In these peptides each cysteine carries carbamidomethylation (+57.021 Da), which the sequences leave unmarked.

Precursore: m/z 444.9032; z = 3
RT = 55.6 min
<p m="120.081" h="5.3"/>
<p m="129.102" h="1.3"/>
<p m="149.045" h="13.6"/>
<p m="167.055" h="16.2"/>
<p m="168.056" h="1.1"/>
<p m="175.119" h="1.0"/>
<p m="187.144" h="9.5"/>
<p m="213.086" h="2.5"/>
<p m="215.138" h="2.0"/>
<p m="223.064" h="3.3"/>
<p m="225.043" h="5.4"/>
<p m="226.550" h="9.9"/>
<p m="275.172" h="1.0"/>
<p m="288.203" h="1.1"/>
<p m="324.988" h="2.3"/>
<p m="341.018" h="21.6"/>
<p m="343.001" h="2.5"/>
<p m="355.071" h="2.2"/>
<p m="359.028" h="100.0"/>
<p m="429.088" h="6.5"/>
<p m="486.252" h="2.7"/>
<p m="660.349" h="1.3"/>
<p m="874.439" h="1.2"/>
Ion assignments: y2 275.172, y5 660.349, y7 874.439, y8++ 486.252, b2 215.138, a2 187.144, imm F 120.081
Putative peptide: TLFPDVTFHKQ (90%)
Calculated mass: 1331.6874 Da; Mass error: +0.3 ppm; Backbone bonds with an ion: 5 of 10; Measured neutral mass: 1331.688 Da; Cleavage: one end was not made by the enzyme

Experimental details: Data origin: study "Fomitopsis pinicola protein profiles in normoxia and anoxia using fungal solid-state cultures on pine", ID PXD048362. Organism(s): Fomitopsis pinicola. Peptides were produced with trypsin as the protease. Instrument used: Orbitrap Exploris 480.